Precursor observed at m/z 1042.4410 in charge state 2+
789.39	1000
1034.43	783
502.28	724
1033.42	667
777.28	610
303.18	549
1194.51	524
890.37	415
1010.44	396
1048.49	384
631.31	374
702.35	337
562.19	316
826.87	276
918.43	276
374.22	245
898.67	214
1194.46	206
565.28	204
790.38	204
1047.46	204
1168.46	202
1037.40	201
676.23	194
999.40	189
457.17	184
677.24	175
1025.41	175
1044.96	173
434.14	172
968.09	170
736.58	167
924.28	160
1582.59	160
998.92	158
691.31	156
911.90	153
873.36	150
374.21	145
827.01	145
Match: SC[Propionamide]GDQNTLM[Oxidation]EESAEQAQR (prob. 99%)
Modified residues: propionamide on C2 and oxidation on M9 | Calculated monoisotopic mass: 2082.8582 Da | Explained intensity: 63% | Bond coverage: 15 of 17 | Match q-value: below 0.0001 | Source protein: Dynamin-1 (DNM1, Q05193) | Residues: 707-724 | Species: Homo sapiens | Precursor neutral mass: 2082.867 Da | Order taken from the database: G3-D4, Q17-R18
Annotated peaks: 303.18: y2+; 374.22: y3+; 502.28: y4+; 631.31: y5+; 702.35: y6+; 789.39: y7+; 918.43: y8+; 1047.46: y9+; 1194.51: y10+; 911.90: y16++; 998.92: y17++; 434.14: b4+; 562.19: b5+; 676.23: b6+; 777.28: b7+; 890.37: b8+; 1037.40: b9+; 1582.59: b14+; 1010.44: prec-CH4SO++; 1033.42: prec-H2O++

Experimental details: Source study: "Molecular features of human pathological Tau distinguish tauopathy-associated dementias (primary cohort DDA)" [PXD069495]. Sample origin: Homo sapiens. Conditions of this sample: material: cerebral cortex; clinical group: chronic traumatic encephalopathy; extract: sarkosyl-insoluble fraction. Proteolysis: trypsin. The experiment used timsTOF Pro as its mass spectrometer.